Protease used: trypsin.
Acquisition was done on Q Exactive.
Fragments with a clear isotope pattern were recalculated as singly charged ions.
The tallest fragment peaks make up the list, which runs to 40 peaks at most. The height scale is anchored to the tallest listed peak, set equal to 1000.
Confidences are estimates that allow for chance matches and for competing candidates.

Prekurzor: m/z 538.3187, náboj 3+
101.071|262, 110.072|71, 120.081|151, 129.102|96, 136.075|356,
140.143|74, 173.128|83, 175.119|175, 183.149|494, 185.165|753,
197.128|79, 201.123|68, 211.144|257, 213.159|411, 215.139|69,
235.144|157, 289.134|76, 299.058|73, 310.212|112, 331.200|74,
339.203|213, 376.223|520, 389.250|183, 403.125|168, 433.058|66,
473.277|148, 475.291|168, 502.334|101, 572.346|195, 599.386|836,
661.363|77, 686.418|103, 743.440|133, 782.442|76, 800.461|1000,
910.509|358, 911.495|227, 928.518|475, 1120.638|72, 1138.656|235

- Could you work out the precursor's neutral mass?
  The calculation (m/z − 1.00728) × 3 returns 1611.934 Da.

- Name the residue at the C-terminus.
  R, that is, arginine.

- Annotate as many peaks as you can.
  175.119 = y1, 389.250 = y3, 502.334 = y4, 599.386 = y5, 686.418 = y6, 743.440 = y7, 800.461 = y8, 928.518 = y9, 1138.656 = y11, 213.159 = b2, 376.223 = b3, 475.291 = b4, 572.346 = b5, 911.495 = y9-17, 1120.638 = y11-18, 910.509 = b9-17, 185.165 = a2, 183.149 = PI-28 internal, 197.128 = VP internal, 211.144 = PI internal, 215.139 = LT internal, 310.212 = VPI internal, 339.203 = PIQ internal, 473.277 = IYVP internal, 101.071 = imm(Q), 136.075 = imm(Y)

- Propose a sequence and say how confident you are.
  VIYVPIQGGSPLTLR
Confidence in the match: almost certain

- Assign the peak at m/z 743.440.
  mz=743.440; ion=y7; description=the last 7 residues (GSPLTLR), charge 1+

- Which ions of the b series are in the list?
  b2, b3, b4 and b5.